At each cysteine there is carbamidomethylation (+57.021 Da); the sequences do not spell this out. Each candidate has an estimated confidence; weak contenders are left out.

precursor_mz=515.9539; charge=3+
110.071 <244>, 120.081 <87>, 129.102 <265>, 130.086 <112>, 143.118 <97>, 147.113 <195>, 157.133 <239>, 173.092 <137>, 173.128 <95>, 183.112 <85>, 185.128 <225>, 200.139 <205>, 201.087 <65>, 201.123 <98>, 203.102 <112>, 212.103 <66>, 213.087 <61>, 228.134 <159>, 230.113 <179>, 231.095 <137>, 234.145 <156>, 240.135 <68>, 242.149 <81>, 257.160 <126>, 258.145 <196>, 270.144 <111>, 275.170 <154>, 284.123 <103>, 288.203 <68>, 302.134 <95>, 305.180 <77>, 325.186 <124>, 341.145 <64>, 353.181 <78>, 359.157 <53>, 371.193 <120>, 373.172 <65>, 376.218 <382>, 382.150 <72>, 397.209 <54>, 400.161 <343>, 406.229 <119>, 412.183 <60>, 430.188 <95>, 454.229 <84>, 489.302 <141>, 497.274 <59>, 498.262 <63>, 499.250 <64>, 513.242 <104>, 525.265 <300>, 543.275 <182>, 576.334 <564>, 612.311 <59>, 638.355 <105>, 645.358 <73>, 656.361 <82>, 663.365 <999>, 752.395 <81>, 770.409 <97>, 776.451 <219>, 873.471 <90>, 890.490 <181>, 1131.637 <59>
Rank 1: IATEAGINLSSLTQK
Posterior probability: 0.99
Alternatives: none
Calculated monoisotopic mass: 1544.8410 Da; Precursor mass error: -0.7 ppm; Bond coverage: 11 of 14; From protein: Levansucrase (ftf, P11701); Position in protein: 160-174; Taxon: Streptococcus mutans; Observed mass: 1544.840 Da
Marked peaks: 147.113 y1; 275.170 y2; 376.218 y3; 489.302 y4; 576.334 y5; 663.365 y6; 776.451 y7; 890.490 y8; 1131.637 y11; 185.128 b2; 543.275 b6; 656.361 b7; 770.409 b8; 129.102 y1-H2O; 130.086 y1-NH3; 257.160 y2-H2O; 258.145 y2-NH3; 645.358 y6-H2O; 873.471 y8-NH3; 397.209 b4-H2O; 525.265 b6-H2O; 638.355 b7-H2O; 752.395 b8-H2O; 157.133 a2; 173.092 int. AT; 173.128 int. LS-CO; 183.112 int. LS-H2O; 200.139 int. IN-CO; 201.087 int. EA; 201.123 int. LS; 203.102 int. TE-CO; 212.103 int. TQ-H2O; 213.087 int. TE-H2O; 228.134 int. IN; 230.113 int. TQ; 231.095 int. TE; 242.149 int. AGI; 284.123 int. ATE-H2O; 302.134 int. ATE; 359.157 int. TEAG; 371.193 int. EAGI; 373.172 int. ATEA
Looks chimeric with: DFHIVAETGIHARPATLLVQTASK, 5+, precursor 515.89. Ions: 234.145 y2; 305.180 y3; 400.161 b3; 406.229 y4; 513.242 b4; 612.311 b5

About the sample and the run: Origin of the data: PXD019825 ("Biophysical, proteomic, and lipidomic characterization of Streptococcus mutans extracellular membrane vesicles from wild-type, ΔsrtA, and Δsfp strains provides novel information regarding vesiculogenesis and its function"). The sample was prepared from Streptococcus mutans serotype C. Sample details: material: cytoplasmic membrane; medium: Terleckyj defined medium; genotype: sfp deletion. Cleavage enzyme: trypsin. Instrument used: Q Exactive HF.